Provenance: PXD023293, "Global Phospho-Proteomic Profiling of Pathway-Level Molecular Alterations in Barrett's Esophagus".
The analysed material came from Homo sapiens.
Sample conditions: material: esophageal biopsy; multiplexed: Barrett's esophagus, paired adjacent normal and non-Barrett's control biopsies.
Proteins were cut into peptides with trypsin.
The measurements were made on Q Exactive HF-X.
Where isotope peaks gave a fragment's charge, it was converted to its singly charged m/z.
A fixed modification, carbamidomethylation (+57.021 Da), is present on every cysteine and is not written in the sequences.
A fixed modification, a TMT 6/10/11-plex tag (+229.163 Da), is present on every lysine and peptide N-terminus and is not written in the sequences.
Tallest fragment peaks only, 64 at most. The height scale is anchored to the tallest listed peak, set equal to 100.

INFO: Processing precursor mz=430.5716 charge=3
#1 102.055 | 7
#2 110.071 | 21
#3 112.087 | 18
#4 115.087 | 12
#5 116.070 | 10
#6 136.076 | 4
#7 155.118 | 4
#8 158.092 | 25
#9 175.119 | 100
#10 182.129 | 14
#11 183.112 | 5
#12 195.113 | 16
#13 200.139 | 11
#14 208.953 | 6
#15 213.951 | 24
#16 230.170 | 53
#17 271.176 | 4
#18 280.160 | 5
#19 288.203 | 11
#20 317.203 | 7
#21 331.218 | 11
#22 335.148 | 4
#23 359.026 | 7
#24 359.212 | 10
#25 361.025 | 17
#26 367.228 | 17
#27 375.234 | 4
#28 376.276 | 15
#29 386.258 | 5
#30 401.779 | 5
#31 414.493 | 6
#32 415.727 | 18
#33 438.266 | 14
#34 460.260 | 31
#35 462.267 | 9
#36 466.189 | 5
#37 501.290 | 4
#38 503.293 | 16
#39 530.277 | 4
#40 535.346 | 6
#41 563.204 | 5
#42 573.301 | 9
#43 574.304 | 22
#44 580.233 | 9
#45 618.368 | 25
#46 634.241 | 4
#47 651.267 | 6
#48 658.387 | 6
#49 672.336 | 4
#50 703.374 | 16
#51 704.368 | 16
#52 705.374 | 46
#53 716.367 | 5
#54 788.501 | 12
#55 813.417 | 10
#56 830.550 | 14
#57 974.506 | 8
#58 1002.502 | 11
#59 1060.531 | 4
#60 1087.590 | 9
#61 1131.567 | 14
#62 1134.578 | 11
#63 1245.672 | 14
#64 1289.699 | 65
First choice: TEPDRSSLR (99%)
Precursor mass error: -0.7 ppm
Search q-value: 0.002
Protein match: Inositol-trisphosphate 3-kinase C (ITPKC, Q96DU7)
Protein positions: 113-121
Taxon: Homo sapiens
Precursor neutral mass: 1288.693 Da
Fragment annotation: 102.055 is imm. E, 112.087 is imm. R-NH3, 158.092 is y1-NH3, 175.119 is y1, 230.170 is cleaved tag, 271.176 is y2-NH3, 288.203 is y2, 331.218 is b1, 375.234 is y3, 415.727 is y7 2+, 460.260 is b2, 462.267 is y4, 618.368 is y5, 672.336 is b4, 716.367 is y6-NH3, 813.417 is y7-NH3, 974.506 is a7, 1002.502 is b7, 1289.699 is parent